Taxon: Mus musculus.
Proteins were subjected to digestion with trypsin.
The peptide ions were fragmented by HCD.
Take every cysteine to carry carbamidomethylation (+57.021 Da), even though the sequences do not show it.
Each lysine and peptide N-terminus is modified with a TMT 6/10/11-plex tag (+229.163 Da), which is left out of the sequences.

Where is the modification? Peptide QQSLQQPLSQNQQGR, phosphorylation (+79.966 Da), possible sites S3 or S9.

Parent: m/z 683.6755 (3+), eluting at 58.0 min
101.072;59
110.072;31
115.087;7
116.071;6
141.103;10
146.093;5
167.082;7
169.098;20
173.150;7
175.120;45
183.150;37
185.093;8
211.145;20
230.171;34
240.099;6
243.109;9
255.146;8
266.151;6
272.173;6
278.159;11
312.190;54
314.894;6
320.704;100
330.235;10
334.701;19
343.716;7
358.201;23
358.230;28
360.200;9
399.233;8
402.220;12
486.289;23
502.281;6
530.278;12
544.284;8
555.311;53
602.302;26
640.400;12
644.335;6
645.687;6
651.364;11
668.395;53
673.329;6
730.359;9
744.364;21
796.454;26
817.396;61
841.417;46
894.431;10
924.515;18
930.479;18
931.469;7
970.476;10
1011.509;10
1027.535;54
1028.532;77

QQS[Phospho]LQQPLSQNQQGR, modified at S3. With the modification on S3 there is a fit to y(7) at 817.396, y(8) at 930.479 and y(9) at 1027.535; with it on S9 there is not.

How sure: 99%
Peak identities:
  175.120 y(1)
  360.200 y(3)
  602.302 y(5)
  730.359 y(6)
  817.396 y(7)
  930.479 y(8)
  1027.535 y(9)
  358.230 b(1)
  486.289 b(2)
  894.431 b(5)
  555.311 b(3)-H3PO4
  668.395 b(4)-H3PO4
  796.454 b(5)-H3PO4
  924.515 b(6)-H3PO4
  330.235 a(1)
  101.072 imm(Q)
  230.171 intact tag